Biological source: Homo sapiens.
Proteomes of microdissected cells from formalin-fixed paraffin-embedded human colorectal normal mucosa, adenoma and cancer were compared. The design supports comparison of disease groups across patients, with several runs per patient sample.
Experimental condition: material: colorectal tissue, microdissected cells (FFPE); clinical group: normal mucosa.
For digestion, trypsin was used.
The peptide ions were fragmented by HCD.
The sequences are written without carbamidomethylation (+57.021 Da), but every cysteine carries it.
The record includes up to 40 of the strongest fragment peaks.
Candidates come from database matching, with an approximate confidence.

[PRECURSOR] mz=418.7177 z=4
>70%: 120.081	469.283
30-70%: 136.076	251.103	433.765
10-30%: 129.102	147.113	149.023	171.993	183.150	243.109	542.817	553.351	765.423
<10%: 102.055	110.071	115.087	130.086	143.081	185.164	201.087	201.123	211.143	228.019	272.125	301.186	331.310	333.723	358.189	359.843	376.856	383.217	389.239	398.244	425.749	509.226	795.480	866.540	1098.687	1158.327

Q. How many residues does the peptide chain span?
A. The peptide has 14 residues.

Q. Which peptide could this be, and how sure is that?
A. {"NQEDTFAAELHRLK": "very high, 99%"}

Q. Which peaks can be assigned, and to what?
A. immonium E (102.055), immonium H (110.071), int. AA-CO (115.087), immonium F (120.081), y_1-H2O (129.102), y_1-NH3 (130.086), int. AA (143.081), y_1 (147.113), int. AE (201.087), b_2 (243.109), int. AAE (272.125), y_5^2 (333.723), y_12^4 (358.189), y_6-H2O^2 (389.239), y_6^2 (398.244), y_7^2 (433.765), y_8^2 (469.283), y_9^2 (542.817), y_4 (553.351), y_6 (795.480)